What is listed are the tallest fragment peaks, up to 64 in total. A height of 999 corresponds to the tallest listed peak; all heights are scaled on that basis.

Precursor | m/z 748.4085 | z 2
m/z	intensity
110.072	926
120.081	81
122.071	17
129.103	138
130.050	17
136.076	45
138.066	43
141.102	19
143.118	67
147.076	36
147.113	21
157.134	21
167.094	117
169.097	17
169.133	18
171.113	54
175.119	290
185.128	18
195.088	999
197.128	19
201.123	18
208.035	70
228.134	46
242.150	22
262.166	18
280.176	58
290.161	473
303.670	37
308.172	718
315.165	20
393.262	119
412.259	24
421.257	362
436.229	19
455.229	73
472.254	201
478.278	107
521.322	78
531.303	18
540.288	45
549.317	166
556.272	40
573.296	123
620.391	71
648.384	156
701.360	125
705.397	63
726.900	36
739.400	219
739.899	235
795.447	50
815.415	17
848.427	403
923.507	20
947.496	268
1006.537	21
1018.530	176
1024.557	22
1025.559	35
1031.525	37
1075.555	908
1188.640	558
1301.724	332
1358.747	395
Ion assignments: y1+ (175.119), y4+ (472.254), y5+ (573.296), y6+ (701.360), y7+ (848.427), y8+ (947.496), y9+ (1018.530), y10+ (1075.555), y11+ (1188.640), y12+ (1301.724), y13+ (1358.747), b2+ (195.088), b3+ (308.172), b4+ (421.257), b5+ (478.278), b6+ (549.317), b7+ (648.384), b8+ (795.447), b9+ (923.507), b10+ (1024.557), y4-NH3+ (455.229), y5-NH3+ (556.272), b3-H2O+ (290.161), b6-H2O+ (531.303), a2+ (167.094), a3+ (280.176), a4+ (393.262), a6+ (521.322), a7+ (620.391), parent-H2O++ (739.400), parent-NH3++ (739.899), internal-PA-CO (141.102), internal-GL-CO (143.118), internal-PA (169.097), internal-GL (171.113), internal-GAV (228.134), internal-LGA (242.150), imm H (110.072), imm F (120.081)
Sequences that fit: {"HGLLGAVFQTPAER": "99%"}
PTMs: none
Elemental formula: C67H106N20O19
Theoretical neutral mass: 1494.7943 Da
Mass error: +5.4 ppm
Explained intensity: 91%
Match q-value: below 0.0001
Neutral mass: 1494.802 Da
Residues the ladder does not order: P11-E13

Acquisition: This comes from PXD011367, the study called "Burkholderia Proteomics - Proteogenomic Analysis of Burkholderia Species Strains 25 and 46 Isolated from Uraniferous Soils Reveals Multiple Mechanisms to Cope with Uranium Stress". Source organism: Burkholderia sp. H5.7(2011). Experimental condition: strain: SRS-46; genome: SAMN08567954; material: cells; treatment: untreated (no uranium); dose: 0 µM uranium; time: 1 day; medium: 4 M medium with 0.04% yeast extract. Proteins were subjected to digestion with trypsin. The instrument in this experiment was Q Exactive.